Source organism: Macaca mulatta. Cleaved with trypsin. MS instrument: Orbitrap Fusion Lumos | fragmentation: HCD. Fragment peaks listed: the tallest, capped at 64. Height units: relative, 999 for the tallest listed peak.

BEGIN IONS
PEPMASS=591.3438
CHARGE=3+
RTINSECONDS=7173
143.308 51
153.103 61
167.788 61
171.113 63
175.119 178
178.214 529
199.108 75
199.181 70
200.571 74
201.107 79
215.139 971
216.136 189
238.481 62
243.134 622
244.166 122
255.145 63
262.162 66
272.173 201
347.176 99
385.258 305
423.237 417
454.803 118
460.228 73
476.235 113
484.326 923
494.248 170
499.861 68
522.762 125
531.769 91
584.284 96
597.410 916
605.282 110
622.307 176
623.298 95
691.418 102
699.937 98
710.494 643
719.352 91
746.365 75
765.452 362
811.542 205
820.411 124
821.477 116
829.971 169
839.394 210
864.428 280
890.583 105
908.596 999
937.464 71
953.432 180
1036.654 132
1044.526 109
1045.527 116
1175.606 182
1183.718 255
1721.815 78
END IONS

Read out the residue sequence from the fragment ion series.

The 3+ precursor at m/z 591.3438 corresponds to a neutral mass of 1771.010 Da.

y ladder as read from the C-terminus, with water plus a proton (19.018) as the base:
y1 175.119: +156.101 = R
y2 272.173: +97.054 = P
y3 385.258: +113.085 = L/I
y4 484.326: +99.068 = V
y5 597.410: +113.084 = L/I
y6 710.494: +113.084 = L/I
y7 811.542: +101.048 = T
y8 908.596: +97.054 = P
y9 1036.654: +128.058 = Q
y10 1183.718: +147.064 = F
Beyond the last y ion, up to the whole peptide (MH+): 588.30 = a gap that this step does not resolve

Reading from the N-terminal end, the b series starts at a proton (1.007):
b2 243.134: +242.127 = tentatively E + L/I, or K + N, order unknown
b 864.428: +621.294 = a gap that this step does not resolve
b 1175.606: +311.178 = a gap that this step does not resolve

Joining the ladders at b 243.134 and y 1183.718: 346.17 = a gap that this step does not resolve

Partial sequence: [242.127][346.17]FQPTLLVLPR. Read L as L or I.

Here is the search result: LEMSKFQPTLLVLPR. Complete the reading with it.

LE weighs 242.127, for the gap of 242.127.
MSK weighs 346.167, for the gap of 346.17.
Its calculated mass is 1771.007 Da, and the precursor gives 1771.010.

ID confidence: almost certain
Peak annotations: int. PT-CO = 171.113; y1 = 175.119; int. PT = 199.108; a2 = 215.139; int. SK = 216.136; b2 = 243.134; y2-NH3 = 255.145; y2 = 272.173; int. MSK = 347.176; y3 = 385.258; y8++ = 454.803; y4 = 484.326; int. MSKF = 494.248; b9-H2O++ = 522.762; b9++ = 531.769; y5 = 597.410; y12-NH3++ = 691.418; y6 = 710.494; b6-NH3 = 719.352; y13++ = 765.452; y7 = 811.542; y14++ = 829.971; b7 = 864.428; y8-H2O = 890.583; y8 = 908.596; y9 = 1036.654; b9-H2O = 1044.526; b9-H2O M+1 = 1045.527; b10 = 1175.606; y10 = 1183.718